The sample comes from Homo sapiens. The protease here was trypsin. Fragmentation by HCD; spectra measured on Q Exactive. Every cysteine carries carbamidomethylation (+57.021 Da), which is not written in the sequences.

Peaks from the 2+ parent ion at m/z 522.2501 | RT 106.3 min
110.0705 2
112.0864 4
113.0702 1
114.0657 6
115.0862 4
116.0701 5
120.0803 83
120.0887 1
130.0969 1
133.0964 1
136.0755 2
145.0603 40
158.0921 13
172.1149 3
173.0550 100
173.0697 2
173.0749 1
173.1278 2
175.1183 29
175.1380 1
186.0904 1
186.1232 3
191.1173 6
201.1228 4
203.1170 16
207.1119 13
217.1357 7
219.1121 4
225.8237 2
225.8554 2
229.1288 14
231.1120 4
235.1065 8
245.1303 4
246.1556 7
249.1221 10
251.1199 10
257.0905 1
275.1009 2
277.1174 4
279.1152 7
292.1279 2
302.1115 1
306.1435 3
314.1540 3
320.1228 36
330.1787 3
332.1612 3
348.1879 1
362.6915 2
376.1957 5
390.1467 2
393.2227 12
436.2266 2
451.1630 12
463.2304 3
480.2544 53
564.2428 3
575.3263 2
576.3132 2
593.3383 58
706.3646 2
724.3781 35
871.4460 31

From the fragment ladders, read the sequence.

With a charge of 2+, the precursor at m/z 522.2501 amounts to 1042.486 Da as a neutral molecule.

From a start of water plus a proton (19.018), the y ions read from the C-terminal end:
y1 175.1183: +156.1005 = R
y2 246.1556: +71.0373 = A
y3 393.2227: +147.0671 = F
y4 480.2544: +87.0317 = S
y5 593.3383: +113.0839 = L/I
y6 724.3781: +131.0398 = M
y7 871.4460: +147.0679 = F
Beyond the last y ion, up to the whole peptide (MH+): 172.05 = possibly D + G

b-ion series, N-terminus onward, starting at 1.007 (a proton):
b 173.0550: +172.0477 = possibly D + G
b 320.1228: +147.0678 = F
b 451.1630: +131.0402 = M
b 564.2428: +113.0798 = L/I

These steps get as far as [gap 172.0477]FMLSFAR, leaving the gaps open. L stands for leucine or isoleucine, which have the same mass.

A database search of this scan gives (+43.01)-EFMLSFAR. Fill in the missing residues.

172.0477 = (+43.01)-E (calculated 172.048)
Peptide mass: 1042.491 Da (calculated).

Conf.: 90%
Matched peaks:
y1: 175.1183
y2: 246.1556
y3: 393.2227
y4: 480.2544
y5: 593.3383
y6: 724.3781
y6++: 362.6915
y7: 871.4460
y7++: 436.2266
b1: 173.0550
b2: 320.1228
b3: 451.1630
b4: 564.2428
y1-NH3: 158.0921
y2-NH3: 229.1288
y3-NH3: 376.1957
y4-NH3: 463.2304
y5-H2O: 575.3263
y5-NH3: 576.3132
y6-H2O: 706.3646
b2-H2O: 302.1115
a1: 145.0603
a2: 292.1279
int(LS-CO): 173.1278
int(FA-CO): 191.1173
int(LS): 201.1228
int(SF-CO): 207.1119
int(ML-CO): 217.1357
int(FA): 219.1121
int(SF): 235.1065
int(ML): 245.1303
int(FM-CO): 251.1199
int(FM): 279.1152
int(SFA): 306.1435
int(MLS-H2O): 314.1540
int(LSF-H2O): 330.1787
int(MLS): 332.1612
int(LSF): 348.1879
Imm-R-NH3: 112.0864
Imm-F: 120.0803